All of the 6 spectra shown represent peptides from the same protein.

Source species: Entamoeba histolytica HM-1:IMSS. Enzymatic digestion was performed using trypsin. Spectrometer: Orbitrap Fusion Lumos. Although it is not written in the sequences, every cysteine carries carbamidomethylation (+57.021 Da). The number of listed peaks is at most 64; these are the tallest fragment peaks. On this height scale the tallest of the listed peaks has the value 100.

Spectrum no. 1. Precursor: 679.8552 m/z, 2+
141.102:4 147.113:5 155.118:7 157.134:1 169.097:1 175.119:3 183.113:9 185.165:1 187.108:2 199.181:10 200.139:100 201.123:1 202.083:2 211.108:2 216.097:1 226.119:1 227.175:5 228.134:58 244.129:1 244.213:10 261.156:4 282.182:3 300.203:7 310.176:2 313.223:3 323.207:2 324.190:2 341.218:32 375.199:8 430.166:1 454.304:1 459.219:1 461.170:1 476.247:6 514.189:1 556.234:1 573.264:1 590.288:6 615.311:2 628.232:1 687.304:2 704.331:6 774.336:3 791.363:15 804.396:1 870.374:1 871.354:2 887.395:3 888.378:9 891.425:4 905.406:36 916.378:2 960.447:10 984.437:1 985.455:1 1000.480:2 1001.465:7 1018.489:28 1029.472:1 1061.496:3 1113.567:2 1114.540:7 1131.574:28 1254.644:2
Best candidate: NILLNSNNTNNK 99%
What each peak is: y1 at 147.113; y2 at 261.156; y3 at 375.199; y4 at 476.247; y5 at 590.288; y6 at 704.331; y7 at 791.363; y8 at 905.406; y9 at 1018.489; y10 at 1131.574; b2 at 228.134; b3 at 341.218; b4 at 454.304; y2-17 at 244.129; y4-17 at 459.219; y5-17 at 573.264; y6-17 at 687.304; y7-17 at 774.336; y8-18 at 887.395; y8-17 at 888.378; y9-18 at 1000.480; y9-17 at 1001.465; y10-18 at 1113.567; y10-17 at 1114.540; b2-17 at 211.108; b3-18 at 323.207; b3-17 at 324.190; a2 at 200.139; a3 at 313.223; internal-IL-28 at 199.181; internal-NS at 202.083; internal-NT at 216.097; internal-IL at 227.175; internal-NSNN at 430.166

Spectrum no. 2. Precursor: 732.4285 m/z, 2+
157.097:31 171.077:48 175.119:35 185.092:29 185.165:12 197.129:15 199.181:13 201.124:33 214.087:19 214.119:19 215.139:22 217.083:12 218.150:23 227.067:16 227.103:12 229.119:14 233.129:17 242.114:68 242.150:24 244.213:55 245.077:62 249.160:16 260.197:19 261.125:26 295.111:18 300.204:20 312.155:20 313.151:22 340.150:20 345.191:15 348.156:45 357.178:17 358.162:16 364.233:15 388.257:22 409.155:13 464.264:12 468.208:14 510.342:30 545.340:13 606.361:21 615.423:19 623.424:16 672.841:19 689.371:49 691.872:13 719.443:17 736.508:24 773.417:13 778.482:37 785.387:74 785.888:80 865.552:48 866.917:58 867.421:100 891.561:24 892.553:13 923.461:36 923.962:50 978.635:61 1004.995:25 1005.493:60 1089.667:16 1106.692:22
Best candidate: EDIQLELLHLIK 99%
What each peak is: y2 at 260.197; y4 at 510.342; y5 at 623.424; y6 at 736.508; y7 at 865.552; y8 at 978.635; y9 at 1106.692; b2 at 245.077; b3 at 358.162; y9-17 at 1089.667; y9-17^2 at 545.340; b2-18 at 227.067; b3-18 at 340.150; b4-18 at 468.208; a2 at 217.083; internal-DIQ at 357.178; internal-LLH at 364.233

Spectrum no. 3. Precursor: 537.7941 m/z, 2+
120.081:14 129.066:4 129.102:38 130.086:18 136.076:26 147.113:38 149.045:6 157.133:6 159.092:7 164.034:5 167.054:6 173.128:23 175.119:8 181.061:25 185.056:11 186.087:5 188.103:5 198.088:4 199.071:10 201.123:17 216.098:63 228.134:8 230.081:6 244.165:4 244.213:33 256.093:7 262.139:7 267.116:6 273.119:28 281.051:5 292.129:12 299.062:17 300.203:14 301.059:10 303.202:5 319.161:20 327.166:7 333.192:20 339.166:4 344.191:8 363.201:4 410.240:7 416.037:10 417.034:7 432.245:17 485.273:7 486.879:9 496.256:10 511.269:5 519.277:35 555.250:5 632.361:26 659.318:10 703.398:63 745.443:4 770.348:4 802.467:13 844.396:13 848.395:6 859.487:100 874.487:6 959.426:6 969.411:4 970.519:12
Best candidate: SQGVALSLGDK 99%
What each peak is: y1 at 147.113; y2 at 262.139; y3 at 319.161; y4 at 432.245; y5 at 519.277; y6 at 632.361; y7 at 703.398; y8 at 802.467; y9 at 859.487; b2 at 216.098; b3 at 273.119; y1-18 at 129.102; y1-17 at 130.086; y10-17 at 970.519; y10-18^2 at 485.273; b2-18 at 198.088; b2-17 at 199.071; b3-17 at 256.093; a2 at 188.103; internal-LS-28 at 173.128; internal-QG at 186.087; internal-LS at 201.123; internal-GVA at 228.134

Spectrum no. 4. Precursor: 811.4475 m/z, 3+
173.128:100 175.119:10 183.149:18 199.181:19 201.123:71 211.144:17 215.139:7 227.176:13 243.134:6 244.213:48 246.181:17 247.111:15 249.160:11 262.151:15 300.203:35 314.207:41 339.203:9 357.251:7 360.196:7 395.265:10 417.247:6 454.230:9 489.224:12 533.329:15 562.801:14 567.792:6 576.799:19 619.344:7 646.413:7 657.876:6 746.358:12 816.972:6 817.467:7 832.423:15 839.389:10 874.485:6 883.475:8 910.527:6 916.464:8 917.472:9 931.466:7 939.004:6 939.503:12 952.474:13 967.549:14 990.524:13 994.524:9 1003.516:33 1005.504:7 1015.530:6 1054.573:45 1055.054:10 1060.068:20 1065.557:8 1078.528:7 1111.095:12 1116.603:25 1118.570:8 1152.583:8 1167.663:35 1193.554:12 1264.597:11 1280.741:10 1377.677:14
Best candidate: SILLEEDKSHILSGTYISSIVK 99%
What each peak is: y2 at 246.181; y5 at 533.329; y6 at 646.413; y8 at 910.527; y9 at 967.549; y10 at 1054.573; y11 at 1167.663; y12 at 1280.741; y15^2 at 816.972; y16^2 at 874.485; y17^2 at 939.004; y18^2 at 1003.516; y19^2 at 1060.068; y20^2 at 1116.603; b2 at 201.123; b3 at 314.207; b9 at 1015.530; b10 at 1152.583; b10^2 at 576.799; y4-17^2 at 215.139; y18-18^2 at 994.524; b10-18^2 at 567.792; a2 at 173.128; internal-IL-28 at 199.181; internal-IL at 227.176; internal-LE at 243.134; y15^2 iso1 at 817.467; y17^2 iso1 at 939.503
Probably co-isolated: VM[+15.9949]LADFGNANWIEK/2 at m/z 812.40, with b2 at 247.111; b3 at 360.196; y8 at 931.466; y9 at 1078.528; y10 at 1193.554; y11 at 1264.597; y12 at 1377.677

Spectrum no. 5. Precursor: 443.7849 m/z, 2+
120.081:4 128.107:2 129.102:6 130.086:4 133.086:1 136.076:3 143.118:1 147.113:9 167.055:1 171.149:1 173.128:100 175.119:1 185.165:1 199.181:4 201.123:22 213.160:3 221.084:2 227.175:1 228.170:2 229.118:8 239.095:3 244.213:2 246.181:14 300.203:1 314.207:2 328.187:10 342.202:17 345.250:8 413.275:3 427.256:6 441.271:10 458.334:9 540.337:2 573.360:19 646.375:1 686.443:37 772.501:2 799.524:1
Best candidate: SLIDIVVK 99%
What each peak is: y1 at 147.113; y2 at 246.181; y3 at 345.250; y4 at 458.334; y5 at 573.360; y6 at 686.443; y7 at 799.524; b2 at 201.123; b3 at 314.207; y1-18 at 129.102; y1-17 at 130.086; y2-18 at 228.170; a2 at 173.128; internal-IV-28 at 185.165; internal-LI-28 at 199.181; internal-IV at 213.160; internal-LI at 227.175; internal-ID at 229.118; internal-DIV at 328.187; internal-LID at 342.202; internal-DIVV at 427.256; internal-IDIV at 441.271

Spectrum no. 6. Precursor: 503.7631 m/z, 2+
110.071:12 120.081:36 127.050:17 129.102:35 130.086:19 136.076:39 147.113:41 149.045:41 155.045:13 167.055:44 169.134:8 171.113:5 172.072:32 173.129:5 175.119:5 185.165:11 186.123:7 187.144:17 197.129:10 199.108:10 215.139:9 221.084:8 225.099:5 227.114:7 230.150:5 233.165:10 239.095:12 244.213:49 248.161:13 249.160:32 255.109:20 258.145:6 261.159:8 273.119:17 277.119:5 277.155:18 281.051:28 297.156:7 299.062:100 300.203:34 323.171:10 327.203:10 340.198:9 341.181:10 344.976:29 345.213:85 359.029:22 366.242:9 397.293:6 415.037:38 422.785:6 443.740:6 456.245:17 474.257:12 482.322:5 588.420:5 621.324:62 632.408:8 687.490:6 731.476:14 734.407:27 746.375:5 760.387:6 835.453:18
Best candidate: GNTLFEPTK 99%
What each peak is: y1 at 147.113; y2 at 248.161; y3 at 345.213; y4 at 474.257; y5 at 621.324; y6 at 734.407; y7 at 835.453; b2 at 172.072; b3 at 273.119; y1-18 at 129.102; y1-17 at 130.086; y2-18 at 230.150; y3-18 at 327.203; y4-18 at 456.245; b2-17 at 155.045; b3-18 at 255.109; immonium F at 120.081

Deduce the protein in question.
Coatomer subunit beta (EHI_027720, A0A8U0WPC9).

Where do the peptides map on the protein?
EDIQLELLHLIK (213-224), SLIDIVVK (276-283), NILLNSNNTNNK (408-419), SILLEEDKSHILSGTYISSIVK (475-496), GNTLFEPTK (501-509), SQGVALSLGDK (824-834).

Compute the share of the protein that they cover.
The sequence coverage is 74 of 843 residues, equal to 9%.